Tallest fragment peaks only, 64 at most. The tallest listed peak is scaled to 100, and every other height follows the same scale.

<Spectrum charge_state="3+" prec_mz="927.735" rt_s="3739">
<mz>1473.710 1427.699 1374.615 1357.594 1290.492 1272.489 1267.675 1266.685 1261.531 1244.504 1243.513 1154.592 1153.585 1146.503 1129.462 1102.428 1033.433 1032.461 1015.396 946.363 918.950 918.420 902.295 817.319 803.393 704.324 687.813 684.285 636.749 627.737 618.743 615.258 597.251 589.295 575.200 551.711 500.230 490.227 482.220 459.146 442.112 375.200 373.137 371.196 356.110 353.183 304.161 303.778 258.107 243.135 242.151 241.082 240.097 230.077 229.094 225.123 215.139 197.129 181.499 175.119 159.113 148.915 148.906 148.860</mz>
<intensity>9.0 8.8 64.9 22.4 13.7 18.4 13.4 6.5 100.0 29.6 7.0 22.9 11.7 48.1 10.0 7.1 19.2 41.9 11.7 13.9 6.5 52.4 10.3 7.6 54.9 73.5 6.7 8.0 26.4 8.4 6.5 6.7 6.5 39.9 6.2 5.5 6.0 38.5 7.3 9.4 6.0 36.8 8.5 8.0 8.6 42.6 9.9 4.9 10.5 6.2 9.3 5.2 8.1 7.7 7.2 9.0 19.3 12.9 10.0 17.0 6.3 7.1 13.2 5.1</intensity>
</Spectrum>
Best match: ELQEDSDESSTSVIDNNDVDVDAER (confidence 99%)
PTMs: none
Cleavages seen: 18 of 24
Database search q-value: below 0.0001
Observed mass: 2780.183 Da
Order not shown by the fragments: E1-L2, S6-D7, S9-V13
Fragment assignments: y1+ = 175.119; a2+ = 215.139; b2-H2O+ = 225.123; internal NN = 229.094; internal DN = 230.077; internal QE-H2O = 240.097; internal LQ = 242.151; b2+ = 243.135; internal QE = 258.107; y2+ = 304.161; b3-H2O+ = 353.183; b3+ = 371.196; internal QED = 373.137; y3+ = 375.200; internal DNND = 459.146; b4-H2O+ = 482.220; y4+ = 490.227; b4+ = 500.230; y5+ = 589.295; b5-H2O+ = 597.251; b5+ = 615.258; b6-H2O+ = 684.285; y12++ = 687.813; y6+ = 704.324; y7+ = 803.393; b7+ = 817.319; y8+ = 918.420; b8+ = 946.363; b9-H2O+ = 1015.396; y9+ = 1032.461; b10-H2O+ = 1102.428; y10-NH3+ = 1129.462; y10+ = 1146.503; y11-H2O+ = 1243.513; y11-NH3+ = 1244.504; y11+ = 1261.531; b12-H2O+ = 1290.492; y12-NH3+ = 1357.594; y12+ = 1374.615

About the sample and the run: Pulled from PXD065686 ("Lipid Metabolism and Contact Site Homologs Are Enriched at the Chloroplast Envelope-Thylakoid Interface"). This sample is of Lathyrus oleraceus origin. Conditions of this sample: material: chloroplast membrane fraction; extract: sucrose gradient membrane fraction, in-gel tryptic digest. Enzyme used for proteolysis: trypsin. Which instrument? Orbitrap Eclipse.